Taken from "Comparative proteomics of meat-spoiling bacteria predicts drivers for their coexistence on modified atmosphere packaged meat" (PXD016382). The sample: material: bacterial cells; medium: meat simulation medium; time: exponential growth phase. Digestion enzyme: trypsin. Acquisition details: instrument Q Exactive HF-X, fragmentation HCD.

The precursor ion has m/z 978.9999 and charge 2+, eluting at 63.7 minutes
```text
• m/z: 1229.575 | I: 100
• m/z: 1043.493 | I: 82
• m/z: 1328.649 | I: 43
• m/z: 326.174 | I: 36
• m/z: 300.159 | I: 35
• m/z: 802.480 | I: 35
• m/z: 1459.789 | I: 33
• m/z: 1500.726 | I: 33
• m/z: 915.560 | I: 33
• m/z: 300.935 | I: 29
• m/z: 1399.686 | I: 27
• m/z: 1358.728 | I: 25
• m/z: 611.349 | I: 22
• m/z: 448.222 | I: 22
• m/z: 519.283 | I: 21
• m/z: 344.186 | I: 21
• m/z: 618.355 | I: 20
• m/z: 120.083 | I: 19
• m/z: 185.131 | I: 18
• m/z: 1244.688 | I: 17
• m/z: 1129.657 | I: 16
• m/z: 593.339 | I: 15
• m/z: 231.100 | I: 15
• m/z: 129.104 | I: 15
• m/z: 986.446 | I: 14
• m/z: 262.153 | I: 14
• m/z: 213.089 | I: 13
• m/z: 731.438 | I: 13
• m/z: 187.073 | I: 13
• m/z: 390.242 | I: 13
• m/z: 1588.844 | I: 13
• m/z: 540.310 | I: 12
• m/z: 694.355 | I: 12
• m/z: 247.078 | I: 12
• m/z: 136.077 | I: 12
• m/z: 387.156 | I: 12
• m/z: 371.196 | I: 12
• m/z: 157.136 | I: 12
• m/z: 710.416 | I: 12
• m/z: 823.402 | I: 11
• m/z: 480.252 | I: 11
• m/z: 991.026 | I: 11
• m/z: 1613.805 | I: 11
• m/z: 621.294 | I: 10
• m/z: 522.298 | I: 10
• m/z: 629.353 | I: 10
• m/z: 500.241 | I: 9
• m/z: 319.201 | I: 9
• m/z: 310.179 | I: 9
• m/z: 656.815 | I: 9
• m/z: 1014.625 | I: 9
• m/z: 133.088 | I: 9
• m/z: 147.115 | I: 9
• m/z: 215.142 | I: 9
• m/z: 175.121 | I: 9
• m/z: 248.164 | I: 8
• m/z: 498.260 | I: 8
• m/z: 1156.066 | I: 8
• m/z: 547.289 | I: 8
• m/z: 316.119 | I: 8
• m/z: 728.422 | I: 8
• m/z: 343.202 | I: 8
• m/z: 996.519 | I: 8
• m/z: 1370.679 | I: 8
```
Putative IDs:
  ETILTAVWGYEFVGESR, 0.99
Modifications: none | Elemental formula: C90H133N21O28 | Explained intensity: 51% | Backbone bonds with an ion: 14 of 16 | Precursor neutral mass: 1955.985 Da
Peak assignments: y(1)+ +R at 175.121, y(2)+ +S at 262.153, y(4)+ +GE at 448.222, y(5)+ +V at 547.289, y(6)+ +F at 694.355, y(7)+ +E at 823.402, y(8)+ +Y at 986.446, y(9)+ +G at 1043.493, y(10)+ +W at 1229.575, y(11)+ +V at 1328.649, y(12)+ +A at 1399.686, y(13)+ +T at 1500.726, y(14)+ +L at 1613.805, b(2)+ +ET at 231.100, b(3)+ +I at 344.186, b(6)+ +LTA at 629.353, b(7)+ +V at 728.422, b(2)-H2O+ at 213.089, b(3)-H2O+ at 326.174, b(5)-H2O+ at 540.310, b(6)-H2O+ at 611.349, b(7)-H2O+ at 710.416, GE internal at 187.073, TI internal at 215.142, imm F at 120.083, imm Y at 136.077